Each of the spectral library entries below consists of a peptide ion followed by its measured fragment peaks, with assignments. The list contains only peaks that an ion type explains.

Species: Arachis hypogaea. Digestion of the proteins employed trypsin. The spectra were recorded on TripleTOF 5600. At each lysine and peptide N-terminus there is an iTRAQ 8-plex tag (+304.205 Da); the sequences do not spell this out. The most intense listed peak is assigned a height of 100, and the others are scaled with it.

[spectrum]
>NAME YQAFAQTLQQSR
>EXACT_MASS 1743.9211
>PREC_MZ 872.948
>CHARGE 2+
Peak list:
(175.121, 33%) [y1]
(305.212, 26%) [whole tag]
(390.216, 26%) [y3]
(440.282, 33%) [a1]
(468.269, 100%) [b1]
(596.328, 71%) [b2]
(667.365, 48%) [b3]
(732.395, 37%) [y6]
(843.427, 18%) [y7-NH3]
(885.473, 23%) [b5]
(1078.567, 79%) [y9]
(1149.602, 41%) [y10]
(1259.638, 33%) [y11-H2O]
(1277.685, 30%) [y11]
Estimated probability: 0.99

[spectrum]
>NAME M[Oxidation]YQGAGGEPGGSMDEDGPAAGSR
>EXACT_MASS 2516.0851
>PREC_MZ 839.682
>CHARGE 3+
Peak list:
(155.082, 19%) [int PG]
(158.094, 9%) [y1-NH3]
(175.120, 17%) [y1]
(212.105, 22%) [int PGG]
(319.177, 26%) [y3]
(390.209, 20%) [y4]
(452.254, 33%) [b1]
(461.251, 9%) [y5]
(545.206, 34%) [int PGGSMD]
(551.314, 14%) [b2-CH4SO]
(558.303, 19%) [y6]
(615.318, 100%) [b2]
(693.298, 14%) [y15-H2O 2+]
(715.377, 9%) [a3]
(730.360, 22%) [y8]
(736.398, 15%) [b4-CH4SO]
(743.362, 25%) [b3]
(859.393, 38%) [y9]
(864.459, 10%) [b6-CH4SO]
(871.447, 17%) [b5]
(921.479, 12%) [b7-CH4SO]
(974.402, 32%) [y10]
(985.465, 12%) [b7]
(1114.506, 39%) [b8]
(1249.500, 25%) [y13]
(1306.550, 25%) [y14]
(1403.596, 15%) [y15]
Estimated probability: 0.99

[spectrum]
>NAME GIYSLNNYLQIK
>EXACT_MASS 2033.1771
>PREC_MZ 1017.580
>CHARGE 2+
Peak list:
(136.077, 20%) [imm Y]
(305.213, 34%) [whole tag]
(362.237, 67%) [b1]
(392.158, 23%) [int NNY]
(475.315, 100%) [b2]
(564.401, 73%) [y2]
(610.394, 23%) [a3]
(638.394, 47%) [b3]
(692.465, 35%) [y3]
(707.406, 35%) [b4-H2O]
(725.420, 50%) [b4]
(805.553, 57%) [y4]
(820.475, 30%) [b5-H2O]
(838.496, 63%) [b5]
(1008.593, 24%) [precursor-H2O 2+]
(1009.078, 60%) [precursor-NH3 2+]
(1066.585, 71%) [b7]
(1229.647, 33%) [b8]
(1309.789, 31%) [y8]
(1342.717, 27%) [b9]
(1396.815, 46%) [y9]
(1470.805, 20%) [b10]
Estimated probability: 0.99

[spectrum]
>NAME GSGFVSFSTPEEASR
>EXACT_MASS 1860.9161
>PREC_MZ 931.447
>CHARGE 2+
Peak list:
(362.232, 48%) [b1]
(462.225, 59%) [y4]
(653.361, 100%) [b4]
(688.331, 58%) [y6]
(724.429, 22%) [a5]
(752.416, 48%) [b5]
(789.372, 41%) [y7]
(876.417, 39%) [y8]
(1156.582, 44%) [b9-H2O]
(1413.673, 29%) [y13]
Estimated probability: 0.99

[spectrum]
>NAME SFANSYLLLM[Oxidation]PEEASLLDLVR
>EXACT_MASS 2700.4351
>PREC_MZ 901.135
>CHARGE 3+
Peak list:
(175.120, 63%) [y1]
(387.269, 85%) [y3]
(392.251, 51%) [b1]
(539.303, 25%) [b2]
(615.390, 38%) [y5]
(724.404, 36%) [b4]
(811.411, 58%) [b5]
(815.490, 100%) [y7]
(886.549, 38%) [y8]
(974.507, 52%) [b6]
(1144.611, 40%) [y10]
(1241.673, 86%) [y11]
Estimated probability: 0.99

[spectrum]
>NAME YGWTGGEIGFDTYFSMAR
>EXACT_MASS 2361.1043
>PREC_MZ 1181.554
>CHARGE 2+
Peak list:
(136.078, 43%) [imm Y]
(440.283, 43%) [a1]
(464.221, 46%) [y4]
(468.276, 100%) [b1]
(525.305, 58%) [b2]
(594.266, 27%) [y5-NH3]
(611.304, 46%) [y5]
(683.371, 70%) [a3]
(711.375, 99%) [b3]
(774.356, 27%) [y6]
(812.411, 34%) [b4]
(875.418, 43%) [y7]
(1055.523, 38%) [b7]
(1168.588, 60%) [b8]
(1487.691, 65%) [b11]
(1493.661, 27%) [y13]
Estimated probability: 0.99